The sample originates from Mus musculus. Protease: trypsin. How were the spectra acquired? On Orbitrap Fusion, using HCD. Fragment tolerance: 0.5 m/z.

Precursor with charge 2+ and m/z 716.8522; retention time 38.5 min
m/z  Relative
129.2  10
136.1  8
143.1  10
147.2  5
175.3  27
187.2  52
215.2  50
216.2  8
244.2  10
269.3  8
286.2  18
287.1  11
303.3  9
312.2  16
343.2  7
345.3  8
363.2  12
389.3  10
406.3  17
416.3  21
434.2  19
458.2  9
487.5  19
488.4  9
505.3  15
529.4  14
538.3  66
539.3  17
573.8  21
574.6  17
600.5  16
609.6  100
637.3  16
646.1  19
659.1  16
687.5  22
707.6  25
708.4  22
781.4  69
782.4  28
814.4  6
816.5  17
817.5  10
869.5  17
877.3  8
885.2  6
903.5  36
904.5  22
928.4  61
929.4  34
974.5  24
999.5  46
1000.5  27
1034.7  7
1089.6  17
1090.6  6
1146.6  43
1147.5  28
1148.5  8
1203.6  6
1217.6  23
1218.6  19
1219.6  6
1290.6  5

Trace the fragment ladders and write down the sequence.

Given a precursor m/z of 716.8522 and a charge of 2+, the neutral mass equals 1431.690 Da.

Take water plus a proton (19.018) as the start and read the y series from the C-terminus:
y1 175.3: +156.3 = R
y2 312.2: +136.9 = H
y4 538.3: +226.1 = a gap consistent with E + P, or L/I + L/I
y5 637.3: +99.0 = V
y7 781.4: +144.1 = a gap consistent with G + S
y8 928.4: +147.0 = F
y9 999.5: +71.1 = A
y10 1146.6: +147.1 = F
y11 1203.6: +57.0 = G
y12 1290.6: +87.0 = S
MH+ exceeds the last y ion by 142.1, corresponding to a mass that would fit A + A

We read the b series from the N-terminus, starting from a proton (1.007):
b2 143.1: +142.1 = a mass that would fit A + A
b? 434.2: +291.1 = a gap consistent with K/Q + Y
b? 505.3: +71.1 = A

Combined: [gap 142.1]SGFAF[gap 144.1]V[gap 226.1]HR. These steps give only the mass of each gap.

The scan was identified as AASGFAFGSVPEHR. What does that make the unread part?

142.1 Da is AA, whose residues add up to 142.074.
144.1 Da is GS, whose residues add up to 144.053.
226.1 Da is PE, whose residues add up to 226.095.
The peptide's calculated mass is 1431.690 Da.

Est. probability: 99%
Assigned peaks: 175.3 y1 | 312.2 y2 | 538.3 y4 | 637.3 y5 | 781.4 y7 | 928.4 y8 | 999.5 y9 | 1146.6 y10 | 573.8 y10++ | 1203.6 y11 | 1290.6 y12 | 646.1 y12++ | 143.1 b2 | 434.2 b5 | 505.3 b6 | 269.3 b4-H2O | 416.3 b5-H2O | 974.5 b11-H2O | 406.3 a5 | 539.3 y4 13C | 782.4 y7 13C | 929.4 y8 13C | 1000.5 y9 13C | 1147.5 y10 13C